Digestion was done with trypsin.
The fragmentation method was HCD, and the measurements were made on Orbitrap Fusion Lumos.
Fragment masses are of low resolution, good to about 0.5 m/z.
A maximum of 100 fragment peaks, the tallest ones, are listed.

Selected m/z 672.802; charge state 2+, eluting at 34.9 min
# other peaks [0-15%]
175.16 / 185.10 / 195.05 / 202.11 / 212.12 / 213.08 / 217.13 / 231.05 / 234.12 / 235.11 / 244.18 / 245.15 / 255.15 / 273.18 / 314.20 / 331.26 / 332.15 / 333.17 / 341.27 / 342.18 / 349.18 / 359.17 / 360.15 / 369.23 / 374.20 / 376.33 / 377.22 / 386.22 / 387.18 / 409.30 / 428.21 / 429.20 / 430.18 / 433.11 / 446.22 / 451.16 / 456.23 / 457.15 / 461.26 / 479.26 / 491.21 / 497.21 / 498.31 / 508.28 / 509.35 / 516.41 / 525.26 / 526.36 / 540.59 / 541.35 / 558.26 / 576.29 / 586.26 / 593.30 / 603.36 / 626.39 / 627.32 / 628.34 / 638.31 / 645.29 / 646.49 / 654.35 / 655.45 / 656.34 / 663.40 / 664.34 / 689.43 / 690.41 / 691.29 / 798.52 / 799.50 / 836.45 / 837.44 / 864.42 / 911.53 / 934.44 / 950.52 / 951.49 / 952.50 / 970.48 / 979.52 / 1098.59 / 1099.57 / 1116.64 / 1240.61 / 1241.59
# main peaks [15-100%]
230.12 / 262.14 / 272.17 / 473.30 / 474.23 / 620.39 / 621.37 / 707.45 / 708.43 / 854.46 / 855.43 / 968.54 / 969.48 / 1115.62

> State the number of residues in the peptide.
11 residues long.

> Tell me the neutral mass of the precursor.
The calculation (m/z − 1.00728) × 2 returns 1343.589 Da.

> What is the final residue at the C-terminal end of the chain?
R, that is, arginine.

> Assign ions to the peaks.
  175.16 y1
  272.17 y2
  386.22 y3
  473.30 y4
  620.39 y5
  707.45 y6
  854.46 y7
  968.54 y8
  1115.62 y9
  230.12 b2
  377.22 b3
  491.21 b4
  638.31 b5
  255.15 y2-NH3
  369.23 y3-NH3
  456.23 y4-NH3
  603.36 y5-NH3
  689.43 y6-H2O
  690.41 y6-NH3
  836.45 y7-H2O
  950.52 y8-H2O
  951.49 y8-NH3
  1098.59 y9-NH3
  212.12 b2-H2O
  213.08 b2-NH3
  359.17 b3-H2O
  360.15 b3-NH3
  202.11 a2
  349.18 a3
  387.18 y3 13C
  621.37 y5 13C
  691.29 y6-NH3 13C
  708.43 y6 13C
  855.43 y7 13C
  952.50 y8-NH3 13C
  969.48 y8 13C
  1099.57 y9-NH3 13C
  1116.64 y9 13C

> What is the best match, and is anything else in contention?
DNFNFSFSNPR
Conf.: very strong
Could also be: none close

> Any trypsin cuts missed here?
No, none.